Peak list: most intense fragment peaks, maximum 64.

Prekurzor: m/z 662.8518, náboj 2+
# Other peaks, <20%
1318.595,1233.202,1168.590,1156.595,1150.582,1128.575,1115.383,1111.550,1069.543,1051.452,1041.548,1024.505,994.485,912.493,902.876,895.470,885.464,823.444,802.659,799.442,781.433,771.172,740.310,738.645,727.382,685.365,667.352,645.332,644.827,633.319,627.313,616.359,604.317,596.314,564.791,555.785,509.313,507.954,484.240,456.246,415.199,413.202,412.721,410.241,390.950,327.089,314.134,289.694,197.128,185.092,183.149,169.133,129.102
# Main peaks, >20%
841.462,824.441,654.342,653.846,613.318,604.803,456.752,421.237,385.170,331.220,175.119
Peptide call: VPSEAPGAGVERR (99%)
PTMs: none; Elemental formula: C55H93N19O19; Matched intensity: 80%; Backbone bonds with an ion: 8 of 12; Observed mass: 1323.689 Da
Ions assigned: [(169.133, "a2"), (175.119, "y1"), (185.092, "int PS"), (197.128, "b2"), (314.134, "int PSE"), (331.220, "y2"), (385.170, "int PSEA"), (412.721, "y8-NH3^2+"), (413.202, "b4"), (421.237, "y8^2+"), (456.246, "a5"), (456.752, "y9^2+"), (484.240, "b5"), (555.785, "y11-H2O^2+"), (564.791, "y11^2+"), (604.317, "y12-H2O^2+"), (604.803, "y12-NH3^2+"), (613.318, "y12^2+"), (616.359, "y5"), (653.846, "parent-H2O^2+"), (654.342, "parent-NH3^2+"), (727.382, "y7-NH3"), (823.444, "y8-H2O"), (824.441, "y8-NH3"), (841.462, "y8"), (895.470, "y9-NH3"), (912.493, "y9"), (994.485, "b11"), (1024.505, "y10-NH3"), (1041.548, "y10"), (1111.550, "y11-NH3"), (1128.575, "y11"), (1150.582, "b12")]

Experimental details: Sample conditions: run type: standard. The fragments were produced by HCD. The sample consists of synthetic peptides.